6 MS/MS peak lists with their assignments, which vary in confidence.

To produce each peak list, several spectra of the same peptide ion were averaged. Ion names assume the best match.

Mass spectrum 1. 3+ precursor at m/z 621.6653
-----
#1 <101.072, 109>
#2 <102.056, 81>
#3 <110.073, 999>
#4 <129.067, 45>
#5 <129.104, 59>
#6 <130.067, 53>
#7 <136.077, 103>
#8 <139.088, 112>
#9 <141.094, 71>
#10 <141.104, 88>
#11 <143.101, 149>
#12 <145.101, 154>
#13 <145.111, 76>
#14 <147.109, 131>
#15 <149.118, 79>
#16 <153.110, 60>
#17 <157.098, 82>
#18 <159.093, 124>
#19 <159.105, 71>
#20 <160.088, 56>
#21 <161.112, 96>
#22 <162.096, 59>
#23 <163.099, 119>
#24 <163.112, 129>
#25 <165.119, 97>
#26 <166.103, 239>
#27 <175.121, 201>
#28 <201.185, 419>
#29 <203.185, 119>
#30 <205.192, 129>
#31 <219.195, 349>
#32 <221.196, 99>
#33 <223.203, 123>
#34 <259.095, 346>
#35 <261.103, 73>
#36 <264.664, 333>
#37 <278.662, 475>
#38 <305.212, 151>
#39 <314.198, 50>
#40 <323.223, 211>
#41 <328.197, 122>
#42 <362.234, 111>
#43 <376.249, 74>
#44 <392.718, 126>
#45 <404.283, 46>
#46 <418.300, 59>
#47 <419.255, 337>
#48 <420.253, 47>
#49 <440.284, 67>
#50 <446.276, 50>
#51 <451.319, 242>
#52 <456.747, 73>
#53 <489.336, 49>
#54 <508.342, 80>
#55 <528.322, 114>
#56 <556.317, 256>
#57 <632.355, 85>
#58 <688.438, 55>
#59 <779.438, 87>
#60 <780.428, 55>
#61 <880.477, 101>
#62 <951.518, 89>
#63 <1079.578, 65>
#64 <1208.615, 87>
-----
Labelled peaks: y1 +R (175.121), y4 +TGL (446.276), y5 +W (632.355), y6 +F (779.438), y7 +T (880.477), y8 +A (951.518), y9 +Q (1079.578), y10 +E (1208.615), b1 +[+304.2054]-G (362.234), b2 +G (419.255), b3 +H (556.317), b3(2+) (278.662), b4(2+) +V (328.197), b5(2+) +E (392.718), b6(2+) +Q (456.747), a3 (528.322), immonium Q (101.072), immonium E (102.056), immonium H (110.073), immonium W (159.093), tag ion (305.212), b2+i (420.253)
Best candidate: [+304.2054]-GGHVEQATFWTGLR
Reliability: 0.99
Other possibilities: none found
Bond coverage: 11 of 13 | Species: Escherichia coli

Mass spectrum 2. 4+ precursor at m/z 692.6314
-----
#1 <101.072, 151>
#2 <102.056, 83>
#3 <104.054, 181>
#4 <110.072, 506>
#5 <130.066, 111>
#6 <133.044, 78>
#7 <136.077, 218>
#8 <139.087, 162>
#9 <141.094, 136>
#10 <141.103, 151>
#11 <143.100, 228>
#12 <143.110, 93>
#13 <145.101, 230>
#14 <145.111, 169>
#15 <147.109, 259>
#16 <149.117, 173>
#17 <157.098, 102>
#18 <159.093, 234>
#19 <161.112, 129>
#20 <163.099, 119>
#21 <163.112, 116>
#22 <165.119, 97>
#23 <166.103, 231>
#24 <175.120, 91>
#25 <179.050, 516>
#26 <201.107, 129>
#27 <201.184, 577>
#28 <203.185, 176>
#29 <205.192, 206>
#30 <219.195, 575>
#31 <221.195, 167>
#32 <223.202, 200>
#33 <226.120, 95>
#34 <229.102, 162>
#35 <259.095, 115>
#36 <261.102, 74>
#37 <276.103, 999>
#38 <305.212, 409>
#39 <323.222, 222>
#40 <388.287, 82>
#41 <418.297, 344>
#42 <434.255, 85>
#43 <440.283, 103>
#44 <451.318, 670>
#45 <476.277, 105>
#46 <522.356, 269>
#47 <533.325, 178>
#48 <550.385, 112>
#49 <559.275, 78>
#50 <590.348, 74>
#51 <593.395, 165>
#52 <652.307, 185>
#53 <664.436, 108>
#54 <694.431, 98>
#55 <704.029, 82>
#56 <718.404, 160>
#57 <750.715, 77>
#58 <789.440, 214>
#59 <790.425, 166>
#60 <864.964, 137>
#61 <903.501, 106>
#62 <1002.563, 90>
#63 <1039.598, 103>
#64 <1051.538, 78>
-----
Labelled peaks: y1 +K[+304.2054] (451.318), y2 +A (522.356), y3 +A (593.395), y4 +A (664.436), y7 +PMF (1039.598), b1 +[+304.2054]-I (418.297), b2 +N[+0.9840] (533.325), b3 +G (590.348), b4 +Q (718.404), b5 +A (789.440), b7 +FD (1051.538), b10(2+) +MNK[+304.2054] (864.964), immonium Q (101.072), immonium M (104.054), tag ion (305.212)
Best candidate: [+304.2054]-IN[+0.9840]GQAFDMNK[+304.2054]PMFAAAK[+304.2054]
Reliability: 0.99
Other possibilities: none found
Bond coverage: 11 of 16 | Species: Escherichia coli

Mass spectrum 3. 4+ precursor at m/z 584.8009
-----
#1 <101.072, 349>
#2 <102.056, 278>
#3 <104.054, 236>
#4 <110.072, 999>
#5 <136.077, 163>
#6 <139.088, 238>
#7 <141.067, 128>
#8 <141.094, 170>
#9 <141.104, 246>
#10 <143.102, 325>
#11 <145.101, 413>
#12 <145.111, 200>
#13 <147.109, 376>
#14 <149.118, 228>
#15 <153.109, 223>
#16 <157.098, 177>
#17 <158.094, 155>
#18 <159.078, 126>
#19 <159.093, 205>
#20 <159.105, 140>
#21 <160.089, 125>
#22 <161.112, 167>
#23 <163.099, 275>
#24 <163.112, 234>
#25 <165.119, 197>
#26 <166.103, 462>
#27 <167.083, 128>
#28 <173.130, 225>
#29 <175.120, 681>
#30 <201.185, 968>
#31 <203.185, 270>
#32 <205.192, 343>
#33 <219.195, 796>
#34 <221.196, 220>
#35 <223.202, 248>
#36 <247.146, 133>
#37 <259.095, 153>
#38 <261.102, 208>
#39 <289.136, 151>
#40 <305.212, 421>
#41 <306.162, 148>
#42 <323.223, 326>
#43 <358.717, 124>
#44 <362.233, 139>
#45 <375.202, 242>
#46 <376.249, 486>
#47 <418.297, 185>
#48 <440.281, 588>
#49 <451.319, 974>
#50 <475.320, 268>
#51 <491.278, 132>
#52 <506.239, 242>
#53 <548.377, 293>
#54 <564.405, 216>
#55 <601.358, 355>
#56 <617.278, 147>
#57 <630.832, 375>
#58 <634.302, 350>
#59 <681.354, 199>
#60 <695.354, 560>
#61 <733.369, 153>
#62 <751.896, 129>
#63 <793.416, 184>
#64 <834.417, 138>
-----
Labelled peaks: y1 +R (175.120), y3 +AE (375.202), y4 +M (506.239), y5 +Q (634.302), y6 +V (733.369), y7 +T (834.417), b1 +[+304.2054]-G (362.233), b2 +E (491.278), b9(2+) (630.832), b10(2+) +E (695.354), b11(2+) +I (751.896), y1-NH3 (158.094), y5-NH3 (617.278), b12-H2O(2+) (793.416), immonium Q (101.072), immonium E (102.056), immonium M (104.054), tag ion (305.212)
Best candidate: [+304.2054]-GETATRPQDEITVQMAER
Reliability: 0.99
Other possibilities: none found
Bond coverage: 10 of 17 | Species: Escherichia coli

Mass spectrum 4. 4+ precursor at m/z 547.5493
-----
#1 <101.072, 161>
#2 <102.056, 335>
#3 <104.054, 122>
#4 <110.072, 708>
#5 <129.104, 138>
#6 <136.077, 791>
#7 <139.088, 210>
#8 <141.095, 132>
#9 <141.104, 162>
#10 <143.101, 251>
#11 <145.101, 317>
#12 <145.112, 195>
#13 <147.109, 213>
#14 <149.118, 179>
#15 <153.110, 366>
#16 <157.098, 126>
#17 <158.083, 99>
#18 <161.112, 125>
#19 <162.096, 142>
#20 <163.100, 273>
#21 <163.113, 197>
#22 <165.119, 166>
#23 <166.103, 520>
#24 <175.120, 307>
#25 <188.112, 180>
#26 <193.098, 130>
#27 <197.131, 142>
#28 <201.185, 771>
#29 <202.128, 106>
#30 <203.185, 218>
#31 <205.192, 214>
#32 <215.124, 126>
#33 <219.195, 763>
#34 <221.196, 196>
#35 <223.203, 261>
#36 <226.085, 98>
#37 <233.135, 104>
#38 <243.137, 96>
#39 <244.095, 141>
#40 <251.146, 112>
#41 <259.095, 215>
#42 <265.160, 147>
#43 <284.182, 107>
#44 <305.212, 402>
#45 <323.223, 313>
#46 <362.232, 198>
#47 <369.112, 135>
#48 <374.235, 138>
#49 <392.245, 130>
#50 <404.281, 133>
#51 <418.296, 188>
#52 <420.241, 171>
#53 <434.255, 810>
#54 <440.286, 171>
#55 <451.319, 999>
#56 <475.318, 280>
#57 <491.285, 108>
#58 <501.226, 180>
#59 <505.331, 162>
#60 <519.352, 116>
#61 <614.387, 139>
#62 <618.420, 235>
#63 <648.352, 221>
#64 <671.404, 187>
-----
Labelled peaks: y1 +K[+304.2054] (451.319), y2 +Y (614.387), y3 +G (671.404), b1 +[+304.2054]-E (434.255), a2 (519.352), immonium Q (101.072), immonium E (102.056), immonium Y (136.077), tag ion (305.212)
Best candidate: [+304.2054]-ELNEQLEENLGYK[+304.2054]
Reliability: 0.90
Other possibilities: none found
Bond coverage: 4 of 12 | Species: Escherichia coli

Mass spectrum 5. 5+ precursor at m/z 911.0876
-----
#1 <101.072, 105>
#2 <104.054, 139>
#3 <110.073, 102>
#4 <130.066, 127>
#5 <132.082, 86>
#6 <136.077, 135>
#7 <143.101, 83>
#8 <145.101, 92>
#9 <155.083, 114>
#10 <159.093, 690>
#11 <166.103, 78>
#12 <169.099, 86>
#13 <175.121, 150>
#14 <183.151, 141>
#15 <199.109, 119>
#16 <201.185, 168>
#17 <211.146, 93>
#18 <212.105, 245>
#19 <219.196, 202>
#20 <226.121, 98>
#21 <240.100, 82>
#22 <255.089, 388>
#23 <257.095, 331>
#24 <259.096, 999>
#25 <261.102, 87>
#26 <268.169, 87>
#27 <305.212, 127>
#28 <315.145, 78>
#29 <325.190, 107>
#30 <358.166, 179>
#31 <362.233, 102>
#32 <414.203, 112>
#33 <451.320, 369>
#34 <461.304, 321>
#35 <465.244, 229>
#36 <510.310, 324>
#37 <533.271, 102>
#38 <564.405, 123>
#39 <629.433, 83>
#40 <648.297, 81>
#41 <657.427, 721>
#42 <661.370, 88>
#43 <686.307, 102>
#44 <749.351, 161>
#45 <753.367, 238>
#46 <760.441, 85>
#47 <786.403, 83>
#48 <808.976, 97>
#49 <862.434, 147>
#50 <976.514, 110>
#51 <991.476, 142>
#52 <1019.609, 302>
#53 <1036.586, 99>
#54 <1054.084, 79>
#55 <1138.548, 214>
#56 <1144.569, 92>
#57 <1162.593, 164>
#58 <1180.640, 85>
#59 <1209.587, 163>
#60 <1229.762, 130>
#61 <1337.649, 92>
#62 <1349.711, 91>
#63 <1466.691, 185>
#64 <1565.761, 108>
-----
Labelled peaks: y1 +K[+304.2054] (451.320), y6 (1036.586), y11(2+) (760.441), y12(2+) +P (808.976), b1 +[+304.2054]-G (362.233), b2 +V (461.304), b4 +PV (657.427), a4 (629.433), immonium Q (101.072), immonium M (104.054), immonium H (110.073), tag ion (305.212)
Best candidate: [+304.2054]-GVPVPPGC[+57.0215]LIDVN[+0.9840]GVPTTNPAVMQESPLGSLLTFAEHK[+304.2054]
Reliability: 0.50
Other possibilities: [+304.2054]-GVPVPPGC[+57.0215]LIDVNGVPTTN[+0.9840]PAVMQESPLGSLLTFAEHK[+304.2054] - 0.10
Too few site-determining ions to place the modification firmly.

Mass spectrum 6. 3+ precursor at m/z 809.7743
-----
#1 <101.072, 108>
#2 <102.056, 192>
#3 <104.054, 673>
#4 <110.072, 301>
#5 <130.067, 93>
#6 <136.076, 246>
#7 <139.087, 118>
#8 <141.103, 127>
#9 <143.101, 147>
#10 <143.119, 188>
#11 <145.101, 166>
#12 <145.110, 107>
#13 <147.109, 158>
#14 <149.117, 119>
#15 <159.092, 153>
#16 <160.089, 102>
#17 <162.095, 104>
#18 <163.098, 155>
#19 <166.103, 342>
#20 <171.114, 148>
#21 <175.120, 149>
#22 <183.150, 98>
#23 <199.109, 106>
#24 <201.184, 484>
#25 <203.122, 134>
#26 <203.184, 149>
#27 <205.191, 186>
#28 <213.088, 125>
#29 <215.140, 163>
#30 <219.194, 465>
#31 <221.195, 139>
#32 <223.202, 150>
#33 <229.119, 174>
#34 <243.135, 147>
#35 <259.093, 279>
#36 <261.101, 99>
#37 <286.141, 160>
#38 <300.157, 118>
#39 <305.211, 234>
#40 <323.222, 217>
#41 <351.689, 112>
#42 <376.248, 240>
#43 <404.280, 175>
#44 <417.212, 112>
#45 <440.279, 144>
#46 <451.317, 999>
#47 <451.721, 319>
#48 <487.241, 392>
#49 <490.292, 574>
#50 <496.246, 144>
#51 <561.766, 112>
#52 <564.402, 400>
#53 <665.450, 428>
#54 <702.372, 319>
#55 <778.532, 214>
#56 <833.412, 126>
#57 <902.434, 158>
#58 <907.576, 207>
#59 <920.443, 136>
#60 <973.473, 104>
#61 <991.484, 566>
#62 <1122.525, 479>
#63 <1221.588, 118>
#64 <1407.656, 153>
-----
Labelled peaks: y1 +K[+304.2054] (451.317), y2 +L (564.402), y3 +T (665.450), y4 +L (778.532), y5 +E (907.576), b1 +[+304.2054]-A (376.248), b2 +N (490.292), b4 +PD (702.372), b5 +M (833.412), b6 +S (920.443), b7 +A (991.484), b8 +M (1122.525), b9 +V (1221.588), b11 +EG (1407.656), b6-H2O (902.434), b7-H2O (973.473), internal GI-CO (143.119), internal GI (171.114), internal PD (213.088), internal LT (215.140), internal VE (229.119), internal IE (243.135), internal VEG (286.141), internal EGI (300.157), immonium E (102.056), immonium M (104.054), tag ion (305.211)
Best candidate: [+304.2054]-ANPDMSAMVEGIELTLK[+304.2054]
Reliability: 0.99
Other possibilities: none found
Bond coverage: 14 of 16 | Species: Escherichia coli

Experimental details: The sample was taken from Escherichia coli. Peptide fragmentation: HCD.